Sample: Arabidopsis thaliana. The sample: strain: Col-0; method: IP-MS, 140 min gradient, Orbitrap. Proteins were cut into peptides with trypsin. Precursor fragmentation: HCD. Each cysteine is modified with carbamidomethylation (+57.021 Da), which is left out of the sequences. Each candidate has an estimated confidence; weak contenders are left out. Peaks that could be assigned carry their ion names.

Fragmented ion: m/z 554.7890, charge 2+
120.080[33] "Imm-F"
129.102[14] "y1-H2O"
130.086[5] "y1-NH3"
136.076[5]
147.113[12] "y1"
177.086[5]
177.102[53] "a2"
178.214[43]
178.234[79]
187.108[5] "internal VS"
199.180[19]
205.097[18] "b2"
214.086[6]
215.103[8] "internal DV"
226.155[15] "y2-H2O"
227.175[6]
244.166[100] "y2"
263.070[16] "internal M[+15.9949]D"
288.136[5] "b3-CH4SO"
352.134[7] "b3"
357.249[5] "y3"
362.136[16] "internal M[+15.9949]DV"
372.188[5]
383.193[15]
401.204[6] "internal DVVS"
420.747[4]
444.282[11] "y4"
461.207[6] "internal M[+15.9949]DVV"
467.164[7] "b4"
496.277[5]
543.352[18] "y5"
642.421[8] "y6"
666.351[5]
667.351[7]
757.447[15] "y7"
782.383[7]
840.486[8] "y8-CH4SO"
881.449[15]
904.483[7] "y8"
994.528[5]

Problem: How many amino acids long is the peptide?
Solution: Residue count: 10.

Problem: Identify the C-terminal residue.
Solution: Lysine [K].

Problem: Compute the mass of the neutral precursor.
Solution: Applying (m/z − 1.00728) × 2 yields 1107.563 Da.

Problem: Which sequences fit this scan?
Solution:
#1 GFM[+15.9949]DVVSIPK (confidence 0.99)

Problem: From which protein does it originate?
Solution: Small ribosomal subunit protein eS4z (RPS4A, Q93VH9), residues 85 to 94; it is shared, with other genes numbering 9.

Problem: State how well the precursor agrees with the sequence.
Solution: Computed m/z 554.7890, giving 0.0 ppm error.

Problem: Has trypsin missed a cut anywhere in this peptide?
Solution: There are none.